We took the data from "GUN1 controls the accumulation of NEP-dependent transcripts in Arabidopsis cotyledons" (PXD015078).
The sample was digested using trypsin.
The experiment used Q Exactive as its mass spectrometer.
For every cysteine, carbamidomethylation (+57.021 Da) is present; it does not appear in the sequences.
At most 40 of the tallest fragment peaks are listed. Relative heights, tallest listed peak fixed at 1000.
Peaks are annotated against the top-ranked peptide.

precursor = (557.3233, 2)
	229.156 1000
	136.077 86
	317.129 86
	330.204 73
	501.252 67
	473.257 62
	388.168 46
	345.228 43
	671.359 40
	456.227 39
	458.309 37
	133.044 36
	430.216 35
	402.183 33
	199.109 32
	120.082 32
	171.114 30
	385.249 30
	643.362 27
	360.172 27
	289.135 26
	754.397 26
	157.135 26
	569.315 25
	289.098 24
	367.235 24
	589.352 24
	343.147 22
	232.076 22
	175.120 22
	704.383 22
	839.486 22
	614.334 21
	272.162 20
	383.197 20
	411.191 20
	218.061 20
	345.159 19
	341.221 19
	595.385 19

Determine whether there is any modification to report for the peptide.
No, none to report.

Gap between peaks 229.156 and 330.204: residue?
The observed gap, 101.048, agrees with the residue mass of threonine (T), 101.048.

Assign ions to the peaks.
y2 +PL (229.156); y3 +T (330.204); b3 +LAC (345.159); b4 +G (402.183); b5 +V (501.252); b6 +I (614.334); b7 +G (671.359); y6-18 (595.385); a2 (157.135); a5 (473.257); a7 (643.362); internal IG (171.114); internal TP (199.109); internal CG (218.061); internal AC (232.076); internal GLT (272.162); internal ACG (289.098); internal CGV (317.129); internal IGLT (385.249); internal ACGV (388.168); internal CGVI (430.216); Imm-C(cam) (133.044)

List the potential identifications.
LACGVIGLTPL [firm]